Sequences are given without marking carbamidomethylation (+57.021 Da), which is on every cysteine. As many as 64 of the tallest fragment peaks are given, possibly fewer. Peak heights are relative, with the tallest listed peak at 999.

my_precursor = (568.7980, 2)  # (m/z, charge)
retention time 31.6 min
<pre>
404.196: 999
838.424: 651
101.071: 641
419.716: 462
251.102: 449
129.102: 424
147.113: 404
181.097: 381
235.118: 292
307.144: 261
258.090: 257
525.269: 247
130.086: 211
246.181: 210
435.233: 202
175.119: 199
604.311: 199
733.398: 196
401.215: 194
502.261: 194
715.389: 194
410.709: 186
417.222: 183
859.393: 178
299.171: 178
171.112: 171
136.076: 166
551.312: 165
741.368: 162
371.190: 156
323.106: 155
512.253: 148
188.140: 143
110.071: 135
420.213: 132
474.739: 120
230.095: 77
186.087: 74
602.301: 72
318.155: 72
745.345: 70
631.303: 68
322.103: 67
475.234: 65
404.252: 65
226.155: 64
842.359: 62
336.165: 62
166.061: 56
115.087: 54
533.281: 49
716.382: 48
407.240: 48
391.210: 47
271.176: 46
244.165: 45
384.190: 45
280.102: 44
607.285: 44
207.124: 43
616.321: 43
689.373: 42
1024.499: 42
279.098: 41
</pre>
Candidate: IGQPHTVPCK [secure]
Mods: only the fixed ones | Elemental formula: C49H81N15O14S | Calculated monoisotopic mass: 1135.5808 Da | Precursor mass error: +0.6 ppm | Intensity explained: 64% | Precursor neutral mass: 1135.581 Da | Residues the ladder does not order: T6-V7
Peak identities:
147.113 → y1 +K
307.144 → y2 +C
404.196 → y3 +P
604.311 → y5 +TV
741.368 → y6 +H
371.190 → y6²⁺
838.424 → y7 +P
419.716 → y7²⁺
512.253 → y9²⁺ +GQ
171.112 → b2 +IG
299.171 → b3 +Q
533.281 → b5 +PH
733.398 → b7 +TV
129.102 → y1-H2O
130.086 → y1-NH3
410.709 → y7-H2O²⁺
474.739 → y8-H2O²⁺
475.234 → y8-NH3²⁺
616.321 → b6-H2O
715.389 → b7-H2O
271.176 → a3
186.087 → GQ internal
207.124 → PH-CO internal
230.095 → PC-CO internal
235.118 → PH internal
258.090 → PC internal
318.155 → PHT-H2O internal
336.165 → PHT internal
435.233 → PHTV internal
101.071 → imm(Q)
110.071 → imm(H)

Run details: Peptides were generated by digestion with trypsin. The instrument used was Q Exactive.